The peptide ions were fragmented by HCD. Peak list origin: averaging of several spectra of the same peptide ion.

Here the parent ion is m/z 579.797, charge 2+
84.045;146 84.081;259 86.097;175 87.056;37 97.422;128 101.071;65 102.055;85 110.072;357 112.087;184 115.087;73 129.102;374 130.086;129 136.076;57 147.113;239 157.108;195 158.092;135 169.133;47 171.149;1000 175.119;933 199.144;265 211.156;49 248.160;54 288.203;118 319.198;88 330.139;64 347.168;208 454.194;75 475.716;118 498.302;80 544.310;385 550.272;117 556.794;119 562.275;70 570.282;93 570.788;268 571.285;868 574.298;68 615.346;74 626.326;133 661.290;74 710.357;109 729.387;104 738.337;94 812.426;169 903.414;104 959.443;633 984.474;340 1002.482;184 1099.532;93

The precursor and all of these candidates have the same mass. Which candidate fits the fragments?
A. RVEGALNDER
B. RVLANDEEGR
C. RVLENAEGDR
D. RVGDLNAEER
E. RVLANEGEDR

Selected: C, RVLENAEGDR. Looking at matched b and y ions, we get 4 for A, 4 for B, 8 for C, 4 for D and 4 for E.

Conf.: 99%
Interpreted peaks: 175.119 y1, 347.168 y3, 661.290 y6, 903.414 y8, 1002.482 y9, 498.302 b4, 812.426 b7, 984.474 b9, 157.108 y1-H2O, 158.092 y1-NH3, 330.139 y3-NH3, 570.788 prec-H2O(2+), 571.285 prec-NH3(2+), 84.045 immonium E-H2O, 86.097 immonium L/I, 87.056 immonium N, 102.055 immonium E, 112.087 immonium R-NH3